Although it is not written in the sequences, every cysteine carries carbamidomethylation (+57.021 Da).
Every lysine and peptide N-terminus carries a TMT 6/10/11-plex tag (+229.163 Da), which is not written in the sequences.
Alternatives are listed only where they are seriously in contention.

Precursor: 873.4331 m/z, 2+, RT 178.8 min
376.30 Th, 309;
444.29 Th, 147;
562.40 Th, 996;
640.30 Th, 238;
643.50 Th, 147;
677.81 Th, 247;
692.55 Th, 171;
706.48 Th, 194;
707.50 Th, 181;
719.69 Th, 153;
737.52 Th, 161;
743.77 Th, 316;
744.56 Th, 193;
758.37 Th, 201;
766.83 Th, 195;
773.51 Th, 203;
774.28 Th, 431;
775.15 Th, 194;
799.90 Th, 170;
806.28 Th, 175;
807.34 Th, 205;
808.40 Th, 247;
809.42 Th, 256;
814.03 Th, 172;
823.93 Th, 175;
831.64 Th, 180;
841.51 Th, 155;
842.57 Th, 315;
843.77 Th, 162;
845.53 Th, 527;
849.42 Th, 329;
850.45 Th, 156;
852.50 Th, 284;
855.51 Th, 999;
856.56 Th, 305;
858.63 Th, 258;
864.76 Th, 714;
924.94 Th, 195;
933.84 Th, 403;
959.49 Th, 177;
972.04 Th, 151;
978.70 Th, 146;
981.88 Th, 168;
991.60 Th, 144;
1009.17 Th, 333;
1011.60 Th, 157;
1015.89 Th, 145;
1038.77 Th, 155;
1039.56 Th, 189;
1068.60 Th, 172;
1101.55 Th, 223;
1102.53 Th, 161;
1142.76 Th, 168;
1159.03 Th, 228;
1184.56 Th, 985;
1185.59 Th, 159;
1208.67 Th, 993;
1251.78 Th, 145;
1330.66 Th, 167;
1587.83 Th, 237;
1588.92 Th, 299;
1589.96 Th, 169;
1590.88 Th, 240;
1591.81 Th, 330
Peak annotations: y1 +K (376.30); y2 +W (562.40); y4 +MD (808.40); y6 +YM (1102.53); y8 +NN (1330.66); b4 (807.34); b7 +MMD (1184.56); precursor-H2O 2+ (864.76); b7 isotope (1185.59)
Peptide candidates:
- WNNYMMDWK 99%
PTMs: only the fixed ones; Molecular formula: C75[13C]8H118N16[15N]2O19S2; Precursor error: +2.6 ppm; Intensity explained: 23%; Backbone bonds with an ion: 6 of 8; Measured neutral mass: 1744.852 Da

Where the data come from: The biological source of the sample is Homo sapiens. Recorded for this sample: run type: fraction series; strain: Jurkat; material: cells; health: T-cell acute lymphoblastic leukemia cell line; time: 4 hours; tmt channels: vehicle (DMSO) x3, ALV1 1 µM, ALV2 1 µM; fraction: 12. The protease here was trypsin. Run on Orbitrap Fusion Lumos, fragmented with CID. Fragment masses are of low resolution, good to about 0.5 m/z.